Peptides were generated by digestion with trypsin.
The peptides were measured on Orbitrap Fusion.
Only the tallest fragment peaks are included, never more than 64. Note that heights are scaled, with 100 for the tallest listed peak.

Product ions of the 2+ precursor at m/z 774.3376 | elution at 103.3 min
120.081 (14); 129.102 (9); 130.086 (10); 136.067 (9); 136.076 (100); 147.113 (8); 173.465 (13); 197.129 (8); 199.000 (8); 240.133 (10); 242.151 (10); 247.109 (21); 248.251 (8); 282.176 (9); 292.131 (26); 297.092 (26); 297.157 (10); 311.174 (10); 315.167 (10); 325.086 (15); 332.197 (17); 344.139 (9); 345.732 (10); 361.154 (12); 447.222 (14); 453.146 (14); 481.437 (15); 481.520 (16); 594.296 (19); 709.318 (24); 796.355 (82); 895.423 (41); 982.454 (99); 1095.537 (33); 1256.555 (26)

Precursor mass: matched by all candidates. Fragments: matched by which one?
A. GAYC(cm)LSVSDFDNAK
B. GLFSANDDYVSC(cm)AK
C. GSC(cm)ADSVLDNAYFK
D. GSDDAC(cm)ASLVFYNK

Choose A, GAYC(cm)LSVSDFDNAK. Ion types: b and y; matched: 12 for A, 1 for B, 1 for C and 1 for D.

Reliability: 0.99
Peak annotations:
Imm-F: 120.081
y1-H2O+: 129.102
y1-NH3+: 130.086
Imm-Y: 136.076
y1+: 147.113
b3+: 292.131
int YC(cm)-CO: 297.092
y3-NH3+: 315.167
int YC(cm): 325.086
y3+: 332.197
y4+: 447.222
b4+: 453.146
y5+: 594.296
y6+: 709.318
y7+: 796.355
y8+: 895.423
y9+: 982.454
y10+: 1095.537
y11+: 1256.555